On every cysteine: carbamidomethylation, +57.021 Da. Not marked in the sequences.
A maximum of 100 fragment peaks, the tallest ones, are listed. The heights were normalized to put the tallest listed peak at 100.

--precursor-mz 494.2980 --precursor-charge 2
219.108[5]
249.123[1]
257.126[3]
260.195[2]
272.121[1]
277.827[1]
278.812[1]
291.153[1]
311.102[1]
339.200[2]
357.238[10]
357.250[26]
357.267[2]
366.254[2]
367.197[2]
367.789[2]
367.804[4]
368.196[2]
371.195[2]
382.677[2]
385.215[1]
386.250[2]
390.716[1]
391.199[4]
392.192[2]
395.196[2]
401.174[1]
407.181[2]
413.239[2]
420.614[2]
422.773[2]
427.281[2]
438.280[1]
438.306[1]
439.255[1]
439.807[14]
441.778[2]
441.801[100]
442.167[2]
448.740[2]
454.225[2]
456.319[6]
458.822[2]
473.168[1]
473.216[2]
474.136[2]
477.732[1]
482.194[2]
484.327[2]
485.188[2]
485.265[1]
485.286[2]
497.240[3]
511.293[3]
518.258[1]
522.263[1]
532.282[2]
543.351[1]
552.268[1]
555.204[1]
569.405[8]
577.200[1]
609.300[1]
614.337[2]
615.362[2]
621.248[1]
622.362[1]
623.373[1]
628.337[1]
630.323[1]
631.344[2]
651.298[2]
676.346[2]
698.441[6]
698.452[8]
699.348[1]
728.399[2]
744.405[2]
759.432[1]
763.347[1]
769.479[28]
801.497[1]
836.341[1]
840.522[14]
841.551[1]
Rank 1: FAAEIVPIK
Match confidence: 99%
Calculated mass: 986.5801 Da | Mass error: +1.4 ppm | Share of listed intensity explained: 29% | Bond coverage: 7 of 8 | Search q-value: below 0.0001 | From protein: 3-ketoacyl-CoA thiolase (CCNA_00820, A0A0H3C6D4) | Protein's organism: Caulobacter vibrioides | Residues the ladder does not order: I8-K9
Labelled peaks:
260.195 → y2
357.250 → y3
456.319 → y4
569.405 → y5
698.441 → y6
769.479 → y7
840.522 → y8
532.282 → b5
631.344 → b6
728.399 → b7
438.306 → y4-H2O
485.286 → precursor-H2O^2
413.239 → int. AEIV
439.255 → int. EIVP

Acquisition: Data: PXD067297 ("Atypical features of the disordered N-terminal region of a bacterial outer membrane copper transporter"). Source species: Caulobacter vibrioides NA1000. Sample conditions: strain: NA1000; medium: PYE. The protease here was trypsin. The spectra were recorded on timsTOF Pro.